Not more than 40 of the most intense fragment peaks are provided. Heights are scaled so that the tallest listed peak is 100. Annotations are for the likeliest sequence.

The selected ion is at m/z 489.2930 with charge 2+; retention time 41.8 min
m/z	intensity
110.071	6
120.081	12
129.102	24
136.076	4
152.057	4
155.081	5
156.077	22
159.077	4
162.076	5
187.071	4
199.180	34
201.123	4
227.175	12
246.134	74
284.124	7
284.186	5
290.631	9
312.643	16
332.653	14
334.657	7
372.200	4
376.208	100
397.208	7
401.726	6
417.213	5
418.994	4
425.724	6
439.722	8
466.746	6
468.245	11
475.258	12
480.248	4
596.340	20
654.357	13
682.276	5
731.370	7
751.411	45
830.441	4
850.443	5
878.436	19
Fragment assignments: 156.077 y1 +H, 654.357 y6, 751.411 y7 +P, 376.208 y7(2+), 227.175 b2 +LL, 199.180 a2, 155.081 PG internal, 159.077 GE-CO internal, 187.071 GE internal, 284.124 PGE internal, 397.208 LPGE internal, 468.245 PGELA internal, 596.340 PGELAK internal, 110.071 imm H
Top candidate: LLPGELAKH [0.90]
Formula: C45H76N12O12; Calculated mass: 976.5706 Da; Matched intensity: 51%; Bonds covered: 3 of 8; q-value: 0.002; Stretches of unproven order: G4-K8

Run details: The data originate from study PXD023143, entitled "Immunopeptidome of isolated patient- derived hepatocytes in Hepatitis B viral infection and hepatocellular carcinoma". Sample: Homo sapiens. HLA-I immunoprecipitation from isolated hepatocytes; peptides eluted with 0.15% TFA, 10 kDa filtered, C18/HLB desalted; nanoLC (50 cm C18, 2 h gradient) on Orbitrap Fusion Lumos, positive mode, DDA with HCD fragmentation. Sample details: extract: HLA-I bound peptides (immunoprecipitation). Proteolytic digestion was not part of the sample preparation. Peptides were fragmented with HCD and the spectra were recorded on Orbitrap Fusion Lumos.